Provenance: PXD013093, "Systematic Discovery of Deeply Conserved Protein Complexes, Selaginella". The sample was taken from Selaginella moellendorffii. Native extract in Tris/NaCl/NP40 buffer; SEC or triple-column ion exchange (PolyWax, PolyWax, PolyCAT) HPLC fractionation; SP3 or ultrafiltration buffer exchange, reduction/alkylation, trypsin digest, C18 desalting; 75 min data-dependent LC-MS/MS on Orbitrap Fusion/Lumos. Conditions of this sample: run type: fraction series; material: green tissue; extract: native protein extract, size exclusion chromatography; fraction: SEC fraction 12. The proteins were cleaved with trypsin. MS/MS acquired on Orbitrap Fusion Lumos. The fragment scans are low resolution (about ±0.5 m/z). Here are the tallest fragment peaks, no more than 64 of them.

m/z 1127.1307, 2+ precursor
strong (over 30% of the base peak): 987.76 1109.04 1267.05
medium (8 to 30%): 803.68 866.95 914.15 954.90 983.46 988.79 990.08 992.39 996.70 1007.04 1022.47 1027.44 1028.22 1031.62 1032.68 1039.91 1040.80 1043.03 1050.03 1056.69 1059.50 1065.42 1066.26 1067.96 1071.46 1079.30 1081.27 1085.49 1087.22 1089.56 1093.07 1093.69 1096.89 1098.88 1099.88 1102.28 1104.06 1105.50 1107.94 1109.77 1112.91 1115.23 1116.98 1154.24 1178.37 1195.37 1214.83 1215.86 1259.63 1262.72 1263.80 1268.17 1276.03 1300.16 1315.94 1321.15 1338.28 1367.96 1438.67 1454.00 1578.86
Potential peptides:
* VVPLILQYLGGIPSPSEPVM[Oxidation]K: 80%
Peak assignments: y9 = 987.76 | b12 = 1267.05 | b12 isotope = 1268.17 | y9 isotope = 988.79 | y12 = 1214.83 | b9 = 1039.91 | y7 = 803.68 | b9 isotope = 1040.80 | y12 isotope = 1215.86 | b10 = 1096.89